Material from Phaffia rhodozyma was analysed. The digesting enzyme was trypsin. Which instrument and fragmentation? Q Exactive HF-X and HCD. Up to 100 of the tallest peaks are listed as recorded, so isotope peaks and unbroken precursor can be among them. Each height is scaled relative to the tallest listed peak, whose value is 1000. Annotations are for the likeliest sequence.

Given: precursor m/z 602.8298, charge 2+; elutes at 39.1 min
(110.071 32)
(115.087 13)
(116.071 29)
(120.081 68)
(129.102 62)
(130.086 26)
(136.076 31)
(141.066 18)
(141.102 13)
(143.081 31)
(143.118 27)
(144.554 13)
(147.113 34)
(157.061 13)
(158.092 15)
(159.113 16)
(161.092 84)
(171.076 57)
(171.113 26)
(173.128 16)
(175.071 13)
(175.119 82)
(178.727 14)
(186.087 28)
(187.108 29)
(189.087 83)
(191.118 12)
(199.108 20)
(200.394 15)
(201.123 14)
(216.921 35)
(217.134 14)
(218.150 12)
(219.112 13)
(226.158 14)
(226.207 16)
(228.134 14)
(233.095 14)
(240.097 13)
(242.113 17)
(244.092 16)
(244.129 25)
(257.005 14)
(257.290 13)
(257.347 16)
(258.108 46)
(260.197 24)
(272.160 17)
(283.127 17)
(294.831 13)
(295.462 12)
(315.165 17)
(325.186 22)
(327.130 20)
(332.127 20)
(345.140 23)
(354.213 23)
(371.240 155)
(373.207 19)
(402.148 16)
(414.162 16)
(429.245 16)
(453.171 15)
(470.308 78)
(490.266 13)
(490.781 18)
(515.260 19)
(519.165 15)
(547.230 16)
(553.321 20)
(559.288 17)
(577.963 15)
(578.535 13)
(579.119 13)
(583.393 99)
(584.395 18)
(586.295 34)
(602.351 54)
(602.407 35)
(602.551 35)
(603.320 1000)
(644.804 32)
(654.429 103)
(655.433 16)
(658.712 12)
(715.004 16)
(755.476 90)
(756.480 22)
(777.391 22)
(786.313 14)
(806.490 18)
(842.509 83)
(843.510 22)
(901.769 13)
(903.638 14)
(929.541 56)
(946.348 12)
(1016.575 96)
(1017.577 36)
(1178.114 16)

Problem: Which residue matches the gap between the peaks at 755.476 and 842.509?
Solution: The match is serine (S): gap 87.033, residue mass 87.032.

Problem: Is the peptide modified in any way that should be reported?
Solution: Modifications to report: none.

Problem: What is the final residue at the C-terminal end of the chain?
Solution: The residue is arginine (R).

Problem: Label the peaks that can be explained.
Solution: 175.119 y1 | 371.240 y3 | 470.308 y4 | 583.393 y5 | 654.429 y6 | 755.476 y7 | 842.509 y8 | 929.541 y9 | 1016.575 y10 | 189.087 b2 | 158.092 y1-17 | 354.213 y3-17 | 171.076 b2-18 | 258.108 b3-18 | 345.140 b4-18 | 161.092 a2 | 157.061 int(SS-18) | 175.071 int(SS) | 373.207 int(STAL) | 584.395 y5 13C | 655.433 y6 13C | 756.480 y7 13C | 843.510 y8 13C | 1017.577 y10 13C

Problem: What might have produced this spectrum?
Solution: TSSSSTALVPVR
Reliability: 99%

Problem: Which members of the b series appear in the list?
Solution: b2.

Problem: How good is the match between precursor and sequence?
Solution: Using the theoretical m/z of 602.8302, one obtains an error of -0.7 ppm.

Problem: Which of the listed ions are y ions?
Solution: y1, y3, y4, y5, y6, y7, y8, y9 and y10.